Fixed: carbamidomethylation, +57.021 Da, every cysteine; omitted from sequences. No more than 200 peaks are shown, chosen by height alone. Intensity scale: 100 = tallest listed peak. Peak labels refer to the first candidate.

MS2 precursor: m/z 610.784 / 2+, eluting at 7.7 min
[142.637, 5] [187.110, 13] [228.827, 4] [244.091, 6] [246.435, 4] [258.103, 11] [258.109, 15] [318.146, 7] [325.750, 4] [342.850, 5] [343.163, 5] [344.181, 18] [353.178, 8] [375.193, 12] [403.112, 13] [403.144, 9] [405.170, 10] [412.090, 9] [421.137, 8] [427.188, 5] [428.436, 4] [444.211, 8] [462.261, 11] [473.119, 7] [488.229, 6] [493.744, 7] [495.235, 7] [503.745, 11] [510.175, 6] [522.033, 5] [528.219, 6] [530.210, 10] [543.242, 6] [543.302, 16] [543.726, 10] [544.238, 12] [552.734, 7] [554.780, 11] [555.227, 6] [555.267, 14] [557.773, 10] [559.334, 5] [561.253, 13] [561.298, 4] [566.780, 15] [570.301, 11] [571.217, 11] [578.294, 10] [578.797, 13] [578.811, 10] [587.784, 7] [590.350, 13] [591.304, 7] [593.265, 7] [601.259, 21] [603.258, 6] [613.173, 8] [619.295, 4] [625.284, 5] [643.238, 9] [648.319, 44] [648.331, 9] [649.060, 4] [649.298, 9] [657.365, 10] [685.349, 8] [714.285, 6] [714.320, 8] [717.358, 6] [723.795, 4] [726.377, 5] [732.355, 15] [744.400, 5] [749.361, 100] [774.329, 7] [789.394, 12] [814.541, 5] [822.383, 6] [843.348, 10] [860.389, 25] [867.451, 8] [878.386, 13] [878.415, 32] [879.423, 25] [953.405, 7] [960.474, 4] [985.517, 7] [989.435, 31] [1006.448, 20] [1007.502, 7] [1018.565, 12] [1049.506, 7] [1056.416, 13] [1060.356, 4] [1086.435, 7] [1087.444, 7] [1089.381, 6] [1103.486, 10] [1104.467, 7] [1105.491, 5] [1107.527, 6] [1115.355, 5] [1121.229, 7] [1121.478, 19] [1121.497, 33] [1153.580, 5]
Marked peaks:
ion	m/z
y4	462.261
y5 +E	591.304
y6 +G	648.319
y7 +T	749.361
y7^2	375.193
y8 +E	878.415
y9^2 +Q	503.745
y10 +D	1121.497
y10^2	561.253
b3 +VDQ	343.163
y7-NH3	732.355
y8-H2O	860.389
y9-NH3	989.435
y9-NH3^2	495.235
y10-H2O	1103.486
y10-NH3	1104.467
y10-NH3^2	552.734
a2	187.110
y8 iso1	879.423
Possible peptides:
#1 VDQETGEDLSK (almost certain, 99%)
Formula: C49H81N13O23
Cleavages seen: 7 of 10
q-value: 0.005
From protein: Polyribonucleotide nucleotidyltransferase (pnp, Q9AC32)
Location: 694-704
Taxon: Caulobacter vibrioides
Stretches of unproven order: D8-K11

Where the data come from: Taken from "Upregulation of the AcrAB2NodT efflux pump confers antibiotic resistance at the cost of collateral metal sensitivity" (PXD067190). Organism of origin: Caulobacter vibrioides. Conditions of this sample: material: whole cells (total protein fraction). enzyme=trypsin. Instrument | timsTOF Pro.